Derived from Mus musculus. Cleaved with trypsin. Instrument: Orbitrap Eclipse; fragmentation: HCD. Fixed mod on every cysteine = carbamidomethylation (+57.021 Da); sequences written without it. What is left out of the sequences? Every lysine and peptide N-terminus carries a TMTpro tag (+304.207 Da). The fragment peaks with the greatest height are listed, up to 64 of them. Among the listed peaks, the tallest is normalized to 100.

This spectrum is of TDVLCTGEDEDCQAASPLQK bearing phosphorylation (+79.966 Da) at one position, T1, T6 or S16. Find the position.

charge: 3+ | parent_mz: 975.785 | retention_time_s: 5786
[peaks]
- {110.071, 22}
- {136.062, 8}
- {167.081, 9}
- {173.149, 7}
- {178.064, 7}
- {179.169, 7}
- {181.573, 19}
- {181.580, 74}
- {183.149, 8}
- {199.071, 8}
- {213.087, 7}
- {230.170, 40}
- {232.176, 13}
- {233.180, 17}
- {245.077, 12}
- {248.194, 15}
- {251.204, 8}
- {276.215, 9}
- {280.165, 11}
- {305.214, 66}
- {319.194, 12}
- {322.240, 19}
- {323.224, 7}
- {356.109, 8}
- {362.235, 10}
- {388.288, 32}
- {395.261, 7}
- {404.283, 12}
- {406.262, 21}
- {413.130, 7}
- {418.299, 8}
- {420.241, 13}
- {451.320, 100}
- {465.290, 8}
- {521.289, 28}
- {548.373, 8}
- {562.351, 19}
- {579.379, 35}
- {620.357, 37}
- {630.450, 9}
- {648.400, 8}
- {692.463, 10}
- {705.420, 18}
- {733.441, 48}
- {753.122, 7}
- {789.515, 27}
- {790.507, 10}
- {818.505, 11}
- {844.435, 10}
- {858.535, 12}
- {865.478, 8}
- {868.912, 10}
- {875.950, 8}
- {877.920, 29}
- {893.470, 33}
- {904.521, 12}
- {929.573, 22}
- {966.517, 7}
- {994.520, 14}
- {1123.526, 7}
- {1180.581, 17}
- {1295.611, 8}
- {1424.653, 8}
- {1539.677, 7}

There is a fit between b6 at 994.520, b8 at 1180.581 and b9 at 1295.611 and S16, and none between b6 at 994.520, b8 at 1180.581 and b9 at 1295.611 and T6. S16 accounts for b3 at 620.357, b4 at 733.441 and b5 at 893.470, which T1 cannot do. Modified at S16: TDVLCTGEDEDCQAAS(+79.97)PLQK.

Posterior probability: 99%
Fragment assignments: y1 451.320 | whole tag 305.214 | b4 733.441 | b3 620.357 | y2 579.379 | b5 893.470 | b2 521.289 | y4 789.515 | y6-H3PO4 929.573 | b1 406.262 | y2-NH3 562.351 | b8 1180.581 | b6 994.520 | y5-H3PO4 858.535 | int. ED 245.077 | y3 692.463 | b9 1295.611 | y6-H3PO4²⁺ 465.290 | a5 865.478 | b10 1424.653 | y4²⁺ 395.261 | b11 1539.677